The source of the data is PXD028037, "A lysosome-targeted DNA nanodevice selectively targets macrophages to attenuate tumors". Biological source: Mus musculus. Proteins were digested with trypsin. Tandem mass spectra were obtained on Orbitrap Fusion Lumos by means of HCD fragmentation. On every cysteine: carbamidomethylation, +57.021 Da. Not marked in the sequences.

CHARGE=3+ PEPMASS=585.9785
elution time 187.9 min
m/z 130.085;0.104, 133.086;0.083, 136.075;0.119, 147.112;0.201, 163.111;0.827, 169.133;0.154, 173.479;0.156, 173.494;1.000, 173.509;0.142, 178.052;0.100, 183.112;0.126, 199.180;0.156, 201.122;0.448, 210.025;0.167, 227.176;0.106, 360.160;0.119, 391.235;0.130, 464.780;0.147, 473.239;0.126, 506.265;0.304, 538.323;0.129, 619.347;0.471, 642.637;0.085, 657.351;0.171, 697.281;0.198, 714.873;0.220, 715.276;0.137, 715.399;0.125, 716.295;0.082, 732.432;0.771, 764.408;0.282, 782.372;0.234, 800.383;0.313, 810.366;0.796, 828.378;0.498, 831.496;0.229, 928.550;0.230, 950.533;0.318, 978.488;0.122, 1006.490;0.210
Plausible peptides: {"EVVDSYLPVILDMIK with a sodium ion in place of a proton (+21.982 Da) (unlocalised)": "90%"}
Source protein: Prosaposin (Psap, Q61207) | Protein positions: 108-122 | Neutral mass: 1754.914 Da
Matched peaks: 130.085 (y1-NH3), 136.075 (imm(Y)), 147.112 (y1), 199.180 (int IL-CO), 201.122 (a2), 227.176 (int IL), 360.160 (int LDM), 391.235 (y3), 464.780 (y8(2+)), 473.239 (int ILDM), 506.265 (y4), 538.323 (int PVILD), 619.347 (y5), 697.281 (b6-H2O), 714.873 (y12(2+)), 715.399 (y6-NH3), 732.432 (y6), 764.408 (y13(2+)), 800.383 (a7), 810.366 (b7-H2O), 828.378 (b7), 831.496 (y7), 928.550 (y8), 1006.490 (b9-H2O)